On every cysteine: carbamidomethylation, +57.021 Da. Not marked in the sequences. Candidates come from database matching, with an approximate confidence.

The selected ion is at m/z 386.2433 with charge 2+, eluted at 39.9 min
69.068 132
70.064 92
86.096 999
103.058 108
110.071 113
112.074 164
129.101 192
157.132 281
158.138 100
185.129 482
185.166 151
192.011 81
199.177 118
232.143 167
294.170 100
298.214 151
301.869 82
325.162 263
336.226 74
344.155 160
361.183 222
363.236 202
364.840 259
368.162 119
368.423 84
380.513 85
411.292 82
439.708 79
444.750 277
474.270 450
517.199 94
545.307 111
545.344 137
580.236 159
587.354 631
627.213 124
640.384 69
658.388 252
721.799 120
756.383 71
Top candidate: IALLEGR
Chance of being right: 0.90
Elemental formula: C34H62N10O10
Mass error: +9.1 ppm
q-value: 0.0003
Protein: Interferon-induced guanylate-binding protein 2 (L484_015050, W9S799)
Position in protein: 865-871
Residues whose order the peaks leave open: G6-R7
Peak annotations: 232.143 y2+; 361.183 y3+; 474.270 y4+; 587.354 y5+; 658.388 y6+; 185.129 b2+; 298.214 b3+; 411.292 b4+; 344.155 y3-NH3+; 640.384 y6-H2O+; 157.132 a2+; 86.096 imm L/I

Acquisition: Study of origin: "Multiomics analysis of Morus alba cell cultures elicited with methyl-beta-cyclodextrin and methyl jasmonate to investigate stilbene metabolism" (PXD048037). The sample under study is from Morus alba. Sample details: material: suspension culture cells; extract: total protein, phenol extraction, tryptic digest; time: 48 h. Protease: trypsin. Mass spectrometer: 6550 iFunnel Q-TOF LC/MS. Fragmentation method: CID.